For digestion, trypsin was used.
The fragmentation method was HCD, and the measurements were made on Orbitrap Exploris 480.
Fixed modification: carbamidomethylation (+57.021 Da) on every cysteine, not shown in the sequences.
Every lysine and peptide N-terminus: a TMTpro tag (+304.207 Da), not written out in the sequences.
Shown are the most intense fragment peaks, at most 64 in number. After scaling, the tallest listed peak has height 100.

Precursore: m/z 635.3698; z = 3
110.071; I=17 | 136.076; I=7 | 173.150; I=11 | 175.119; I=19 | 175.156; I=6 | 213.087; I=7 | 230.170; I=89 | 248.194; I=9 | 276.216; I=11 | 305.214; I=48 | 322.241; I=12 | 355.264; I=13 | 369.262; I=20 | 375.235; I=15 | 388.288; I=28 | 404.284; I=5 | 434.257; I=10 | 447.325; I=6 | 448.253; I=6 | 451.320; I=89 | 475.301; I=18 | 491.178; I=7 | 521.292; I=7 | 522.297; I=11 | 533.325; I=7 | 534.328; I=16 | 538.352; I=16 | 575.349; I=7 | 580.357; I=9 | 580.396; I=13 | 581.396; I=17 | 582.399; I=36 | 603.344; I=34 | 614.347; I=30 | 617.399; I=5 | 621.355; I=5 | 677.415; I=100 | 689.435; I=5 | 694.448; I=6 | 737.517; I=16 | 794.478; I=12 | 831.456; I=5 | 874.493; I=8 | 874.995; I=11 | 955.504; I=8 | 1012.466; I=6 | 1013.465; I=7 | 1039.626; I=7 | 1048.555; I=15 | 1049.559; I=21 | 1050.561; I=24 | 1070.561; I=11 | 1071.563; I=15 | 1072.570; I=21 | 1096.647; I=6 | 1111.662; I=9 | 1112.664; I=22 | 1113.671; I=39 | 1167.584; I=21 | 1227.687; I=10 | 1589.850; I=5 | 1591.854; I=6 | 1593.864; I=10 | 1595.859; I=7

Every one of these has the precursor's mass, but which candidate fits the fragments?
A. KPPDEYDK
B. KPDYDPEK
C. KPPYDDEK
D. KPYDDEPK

Best fit: B
Matched b and y ions by option: 4 for A, 11 for B, 5 for C and 8 for D.

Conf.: 99%
Peak identities: 677.415 -> y3, 451.320 -> y1, 305.214 -> whole tag, 614.347 -> b5^2+, 1112.664 -> b4, 1167.584 -> y7, 369.262 -> b1^2+, 475.301 -> b3^2+, 737.517 -> b1, 1227.687 -> b5, 580.357 -> y2, 955.504 -> y5, 136.076 -> imm Y, 491.178 -> PDYD internal